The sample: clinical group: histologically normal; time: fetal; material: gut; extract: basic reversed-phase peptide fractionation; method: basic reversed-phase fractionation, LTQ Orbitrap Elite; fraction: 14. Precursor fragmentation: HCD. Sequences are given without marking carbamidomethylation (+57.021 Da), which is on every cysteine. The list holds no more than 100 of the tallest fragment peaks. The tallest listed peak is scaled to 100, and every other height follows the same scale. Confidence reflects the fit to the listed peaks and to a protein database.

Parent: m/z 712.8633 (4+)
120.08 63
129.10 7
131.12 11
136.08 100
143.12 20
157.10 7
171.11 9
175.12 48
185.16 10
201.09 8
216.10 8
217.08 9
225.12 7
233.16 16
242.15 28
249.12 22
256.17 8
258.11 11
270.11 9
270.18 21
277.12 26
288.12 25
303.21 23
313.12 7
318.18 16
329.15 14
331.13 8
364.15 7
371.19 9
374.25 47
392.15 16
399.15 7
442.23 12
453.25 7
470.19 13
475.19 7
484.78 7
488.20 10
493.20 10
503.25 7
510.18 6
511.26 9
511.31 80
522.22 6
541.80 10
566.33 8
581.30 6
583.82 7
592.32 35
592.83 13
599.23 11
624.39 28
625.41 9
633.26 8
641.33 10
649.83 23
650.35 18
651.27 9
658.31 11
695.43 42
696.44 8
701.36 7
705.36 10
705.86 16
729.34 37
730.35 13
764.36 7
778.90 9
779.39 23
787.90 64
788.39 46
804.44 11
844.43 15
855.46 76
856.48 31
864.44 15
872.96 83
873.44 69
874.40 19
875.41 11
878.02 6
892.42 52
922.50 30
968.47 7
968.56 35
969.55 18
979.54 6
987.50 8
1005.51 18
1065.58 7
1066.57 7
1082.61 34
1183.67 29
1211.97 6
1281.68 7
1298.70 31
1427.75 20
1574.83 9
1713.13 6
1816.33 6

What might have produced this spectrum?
{"LQEASEAYLVGLFEDTNLCAIHAKR": "99%"}

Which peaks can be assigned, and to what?
120.08 = immonium F, 129.10 = internal VG-CO, 136.08 = immonium Y, 143.12 = internal GL-CO, 157.10 = internal VG, 171.11 = internal GL, 175.12 = y(1), 201.09 = internal EA, 216.10 = internal TN, 217.08 = internal SE, 225.12 = b(2)-NH3, 242.15 = b(2), 249.12 = internal FE-CO, 258.11 = internal QE, 270.11 = internal EAS-H2O, 270.18 = internal LVG, 277.12 = internal FE, 288.12 = internal EAS, 303.21 = y(2), 313.12 = internal DTN-H2O, 318.18 = internal GLF, 329.15 = internal QEA, 331.13 = internal DTN, 364.15 = internal EAY, 371.19 = b(3), 374.25 = y(3), 392.15 = internal FED, 442.23 = b(4), 484.78 = y(8)²⁺, 493.20 = internal FEDT, 511.26 = b(5)-H2O, 511.31 = y(4), 541.80 = y(9)²⁺, 583.82 = y(10)-NH3²⁺, 592.32 = y(10)²⁺, 624.39 = y(5), 641.33 = y(11)-NH3²⁺, 649.83 = y(11)²⁺, 658.31 = b(6), 695.43 = y(6), 705.36 = y(12)-H2O²⁺, 705.86 = y(12)-H2O²⁺ 13C, 729.34 = b(7), 778.90 = y(13)-H2O²⁺, 787.90 = y(13)²⁺, 844.43 = y(14)²⁺, 855.46 = y(7), 864.44 = y(15)-NH3²⁺, 874.40 = b(8)-H2O

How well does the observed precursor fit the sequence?
Theoretical m/z 712.8629; mass error +0.5 ppm.

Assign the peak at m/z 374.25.
Ion: y(3). m/z: 374.25. Corresponds to the last 3 residues (AKR), charge 1+.

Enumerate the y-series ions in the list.
y1, y2, y3, y4, y5, y6, y7, y8, y9, y10, y11, y13 and y14.